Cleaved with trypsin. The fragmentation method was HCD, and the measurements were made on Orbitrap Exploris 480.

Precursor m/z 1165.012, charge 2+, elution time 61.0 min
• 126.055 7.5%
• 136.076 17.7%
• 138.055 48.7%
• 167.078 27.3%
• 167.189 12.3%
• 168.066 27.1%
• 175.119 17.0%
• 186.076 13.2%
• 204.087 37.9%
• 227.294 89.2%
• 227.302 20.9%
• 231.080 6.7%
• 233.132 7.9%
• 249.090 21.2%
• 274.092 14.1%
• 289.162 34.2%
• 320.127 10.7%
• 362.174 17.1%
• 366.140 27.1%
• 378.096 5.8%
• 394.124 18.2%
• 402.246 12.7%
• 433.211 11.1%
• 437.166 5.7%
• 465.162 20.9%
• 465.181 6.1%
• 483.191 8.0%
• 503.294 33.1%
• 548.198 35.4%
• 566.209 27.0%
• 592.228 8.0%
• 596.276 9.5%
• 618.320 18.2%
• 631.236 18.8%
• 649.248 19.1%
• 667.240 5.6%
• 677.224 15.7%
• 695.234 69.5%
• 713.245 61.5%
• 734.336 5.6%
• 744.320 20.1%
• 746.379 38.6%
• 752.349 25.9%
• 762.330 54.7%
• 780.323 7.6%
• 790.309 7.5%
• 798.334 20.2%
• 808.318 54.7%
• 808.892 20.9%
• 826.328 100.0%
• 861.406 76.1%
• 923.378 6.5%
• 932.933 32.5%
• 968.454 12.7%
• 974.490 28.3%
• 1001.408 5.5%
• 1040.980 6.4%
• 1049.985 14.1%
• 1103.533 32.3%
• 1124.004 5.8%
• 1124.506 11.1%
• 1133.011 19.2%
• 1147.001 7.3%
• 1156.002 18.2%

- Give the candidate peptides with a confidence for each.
  1) N[+0.9840]DYATM[+15.9949]LPDSTEIDQDTINR: confident

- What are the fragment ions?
  136.076 = immonium Y, 175.119 = y1, 231.080 = internal-TM[+15.9949]-H2O, 249.090 = internal-TM[+15.9949], 289.162 = y2, 320.127 = internal-ATM[+15.9949], 362.174 = internal-TM[+15.9949]L, 394.124 = b3, 402.246 = y3, 433.211 = internal-ATM[+15.9949]L, 437.166 = a4, 465.162 = b4, 483.191 = internal-YATM[+15.9949], 503.294 = y4, 548.198 = b5-H2O, 566.209 = b5, 618.320 = y5, 649.248 = b6-CH4SO, 695.234 = b6-H2O, 713.245 = b6, 746.379 = y6, 752.349 = y13 2+, 762.330 = b7-CH4SO, 798.334 = a7, 808.318 = b7-H2O, 808.892 = y14 2+, 826.328 = b7, 861.406 = y7, 923.378 = b8, 932.933 = y16 2+, 968.454 = y17 2+, 974.490 = y8, 1040.980 = y18-H2O 2+, 1049.985 = y18 2+, 1103.533 = y9, 1133.011 = p-CH4SO 2+, 1156.002 = p-H2O 2+

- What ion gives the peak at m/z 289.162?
  Peak at m/z 289.162, assigned y2: the last 2 residues (NR), charge 1+.